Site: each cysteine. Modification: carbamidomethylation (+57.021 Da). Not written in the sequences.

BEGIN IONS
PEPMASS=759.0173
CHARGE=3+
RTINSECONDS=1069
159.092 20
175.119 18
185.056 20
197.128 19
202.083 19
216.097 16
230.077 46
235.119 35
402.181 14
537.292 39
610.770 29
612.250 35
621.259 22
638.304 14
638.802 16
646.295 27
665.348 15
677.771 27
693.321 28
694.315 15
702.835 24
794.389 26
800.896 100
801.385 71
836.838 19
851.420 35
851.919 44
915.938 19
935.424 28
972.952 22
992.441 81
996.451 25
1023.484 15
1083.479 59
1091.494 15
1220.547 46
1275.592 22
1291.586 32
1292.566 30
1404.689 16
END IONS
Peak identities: y1 at 175.119, int. PV at 197.128, a2 at 202.083, int. NT at 216.097, b2 at 230.077, int. PH at 235.119, y4 at 537.292, y10^2 at 610.770, y11^2 at 646.295, y5 at 665.348, y12-NH3^2 at 694.315, y12^2 at 702.835, y6 at 794.389, y14^2 at 800.896, y15^2 at 851.420, y15^2 isotope at 851.919, y16^2 at 915.938, y17^2 at 972.952, y8 at 996.451, y18^2 at 1023.484, y9 at 1083.479, y10 at 1220.547, y11 at 1291.586
Candidate sequences:
- DNTNETPVLAHSSDEQPHQR, 99%
PTMs: none; Formula: C92H143N31O37; Monoisotopic mass: 2274.0261 Da; Precursor mass error: +1.7 ppm; Cleavage: one end was not made by the enzyme

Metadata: Cleavage enzyme: trypsin. Frag. method: HCD.